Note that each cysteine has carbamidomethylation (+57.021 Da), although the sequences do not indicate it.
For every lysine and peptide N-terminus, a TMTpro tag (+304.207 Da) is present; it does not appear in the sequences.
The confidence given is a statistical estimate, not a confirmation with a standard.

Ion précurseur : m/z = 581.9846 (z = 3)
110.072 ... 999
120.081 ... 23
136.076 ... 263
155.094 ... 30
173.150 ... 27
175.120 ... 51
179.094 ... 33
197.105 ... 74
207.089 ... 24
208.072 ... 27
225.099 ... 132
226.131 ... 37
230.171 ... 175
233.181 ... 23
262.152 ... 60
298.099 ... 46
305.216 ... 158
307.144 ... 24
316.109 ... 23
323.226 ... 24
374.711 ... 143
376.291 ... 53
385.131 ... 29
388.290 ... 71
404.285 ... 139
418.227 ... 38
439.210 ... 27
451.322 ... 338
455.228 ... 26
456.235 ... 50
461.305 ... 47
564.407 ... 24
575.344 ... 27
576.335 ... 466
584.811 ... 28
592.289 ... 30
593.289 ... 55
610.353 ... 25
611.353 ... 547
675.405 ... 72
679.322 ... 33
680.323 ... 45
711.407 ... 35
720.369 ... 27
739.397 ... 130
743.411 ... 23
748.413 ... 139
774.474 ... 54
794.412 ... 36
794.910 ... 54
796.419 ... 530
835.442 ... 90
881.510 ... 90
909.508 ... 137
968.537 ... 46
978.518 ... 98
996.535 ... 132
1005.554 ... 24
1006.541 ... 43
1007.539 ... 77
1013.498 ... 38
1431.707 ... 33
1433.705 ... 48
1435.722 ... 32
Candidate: VGDYGLSHCK
Confidence: 99%
Modifications: only the fixed ones
Formula: C64[13C]14H124N16[15N]4O22S
Monoisotopic mass: 1742.9271 Da
Precursor mass error: +2.8 ppm
Intensity explained: 77%
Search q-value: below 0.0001
Source protein: Serine/threonine-protein kinase LMTK1 (Aatk, Q80YE4)
Position in protein: 270-279
Protein's organism: Mus musculus
Precursor neutral mass: 1742.932 Da
Residues whose order the peaks leave open: none
Fragment annotation:
* 451.322 = y1+ +K
* 611.353 = y2+ +C
* 748.413 = y3+ +H
* 374.711 = y3++
* 835.442 = y4+ +S
* 418.227 = y4++
* 1005.554 = y6+ +GL
* 584.811 = y7++ +Y
* 404.285 = b1+ +V
* 461.305 = b2+ +G
* 576.335 = b3+ +D
* 739.397 = b4+ +Y
* 796.419 = b5+ +G
* 909.508 = b6+ +L
* 996.535 = b7+ +S
* 978.518 = b7-H2O+
* 376.291 = a1+
* 711.407 = a4+
* 881.510 = a6+
* 968.537 = a7+
* 197.105 = internal-SH-CO
* 207.089 = internal-SH-H2O
* 225.099 = internal-SH
* 298.099 = internal-HC
* 385.131 = internal-SHC
* 110.072 = H immonium
* 136.076 = Y immonium
* 305.216 = intact tag

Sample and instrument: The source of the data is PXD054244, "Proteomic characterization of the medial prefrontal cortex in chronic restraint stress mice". Taxon: Mus musculus. Recorded for this sample: material: medial prefrontal cortex. The peptides come from proteins digested with trypsin. Instrument used: Orbitrap Fusion Lumos.